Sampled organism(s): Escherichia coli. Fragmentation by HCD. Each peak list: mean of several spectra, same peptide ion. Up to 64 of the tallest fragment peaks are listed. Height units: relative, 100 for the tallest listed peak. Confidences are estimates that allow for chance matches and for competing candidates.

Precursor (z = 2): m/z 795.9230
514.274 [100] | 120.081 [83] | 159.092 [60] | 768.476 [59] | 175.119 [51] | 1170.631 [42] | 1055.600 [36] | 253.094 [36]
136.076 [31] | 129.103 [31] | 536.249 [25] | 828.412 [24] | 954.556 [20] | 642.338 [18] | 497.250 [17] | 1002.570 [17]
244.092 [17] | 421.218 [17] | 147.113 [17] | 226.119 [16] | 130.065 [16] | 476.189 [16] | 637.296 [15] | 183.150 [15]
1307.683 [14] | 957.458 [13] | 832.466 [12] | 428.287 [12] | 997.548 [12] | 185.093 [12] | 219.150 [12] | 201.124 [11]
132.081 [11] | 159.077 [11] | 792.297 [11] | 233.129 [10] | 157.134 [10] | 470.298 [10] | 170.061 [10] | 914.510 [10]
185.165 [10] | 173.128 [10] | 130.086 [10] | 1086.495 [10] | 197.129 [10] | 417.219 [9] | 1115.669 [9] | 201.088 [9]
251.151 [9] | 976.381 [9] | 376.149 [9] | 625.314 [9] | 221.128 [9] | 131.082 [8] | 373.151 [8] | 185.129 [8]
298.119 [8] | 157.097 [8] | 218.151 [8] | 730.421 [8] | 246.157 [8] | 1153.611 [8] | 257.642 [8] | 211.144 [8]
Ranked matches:
  (fo)-GVVHDTWPQALIAR: firm
Modifications: formylation on the N-terminus | Theoretical neutral mass: 1589.8314 Da | Share of listed intensity explained: 32% | Bonds covered: 8 of 13 | Stretches of unproven order: G1-V2, P8-I12
Assigned peaks: 159.092 immonium W, 768.476 y7, 175.119 y1, 1170.631 y10, 1055.600 y9, 536.249 b5, 954.556 y8, 421.218 b4, 637.296 b6, 1307.683 y11, 185.093 b2, 157.097 a2, 246.157 y2, 1153.611 y10-17